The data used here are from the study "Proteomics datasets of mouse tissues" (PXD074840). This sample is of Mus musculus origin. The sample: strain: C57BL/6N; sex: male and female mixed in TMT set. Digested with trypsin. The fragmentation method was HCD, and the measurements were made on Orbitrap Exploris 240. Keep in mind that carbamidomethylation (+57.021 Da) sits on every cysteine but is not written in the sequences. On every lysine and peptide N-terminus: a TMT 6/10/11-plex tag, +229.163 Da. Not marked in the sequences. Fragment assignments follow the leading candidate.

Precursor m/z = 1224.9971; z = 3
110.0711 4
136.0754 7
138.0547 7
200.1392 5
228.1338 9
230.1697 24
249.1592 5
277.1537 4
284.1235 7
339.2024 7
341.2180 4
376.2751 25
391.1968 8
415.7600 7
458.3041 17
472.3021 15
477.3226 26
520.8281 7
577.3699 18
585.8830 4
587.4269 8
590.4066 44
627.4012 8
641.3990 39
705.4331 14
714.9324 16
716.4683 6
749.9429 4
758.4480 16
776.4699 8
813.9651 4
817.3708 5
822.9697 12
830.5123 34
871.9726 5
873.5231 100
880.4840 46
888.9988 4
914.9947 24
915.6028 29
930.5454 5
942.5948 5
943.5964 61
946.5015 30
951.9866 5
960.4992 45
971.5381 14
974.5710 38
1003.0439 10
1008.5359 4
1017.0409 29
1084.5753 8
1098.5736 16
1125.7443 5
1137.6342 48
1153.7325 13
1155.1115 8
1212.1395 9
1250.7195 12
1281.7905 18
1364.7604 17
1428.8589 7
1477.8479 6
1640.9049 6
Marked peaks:
376.28	y(1) +K
477.32	y(2) +T
590.41	y(3) +L
705.43	y(4) +D
776.47	y(5) +A
873.52	y(6) +P
974.57	y(7) +T
1137.63	y(8) +Y
1250.72	y(9) +I
1364.76	y(10) +N
1477.85	y(11) +L
1640.90	y(12) +Y
587.43	b(1) +K
716.47	b(2) +E
830.51	b(3) +N
415.76	b(3)++
943.60	b(4) +I
472.30	b(4)++
520.83	b(5)++ +P
1153.73	b(6) +L
577.37	b(6)++
1281.79	b(7) +Q
641.40	b(7)++
1428.86	b(8) +F
714.93	b(8)++
758.45	b(9)++ +S
822.97	b(10)++ +E
880.48	b(11)++ +D
960.50	b(12)++ +C
1017.04	b(13)++ +L
1098.57	b(14)++ +Y
1155.11	b(15)++ +L
1212.14	b(16)++ +N
749.94	b(9)-NH3++
813.97	b(10)-H2O++
871.97	b(11)-NH3++
951.99	b(12)-NH3++
1008.54	b(13)-NH3++
915.60	a(4)
1125.74	a(6)
200.14	int. NI-CO
228.13	int. NI
249.16	int. LY-CO
277.15	int. LY
284.12	int. PAD
339.20	int. PLQ
341.22	int. LNI
391.20	int. YLN
136.08	Imm-Y
230.17	intact tag
Candidates:
1) KENIPLQFSEDCLYLNIYTPADLTK	almost certain, 99%
Calculated monoisotopic mass: 3671.9729 Da; Bonds covered: 24 of 24; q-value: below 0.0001; Protein match: Carboxylesterase 1D (Ces1d, Q8VCT4); Residues: 105-129; Taxon: Mus musculus; Residues whose order the peaks leave open: none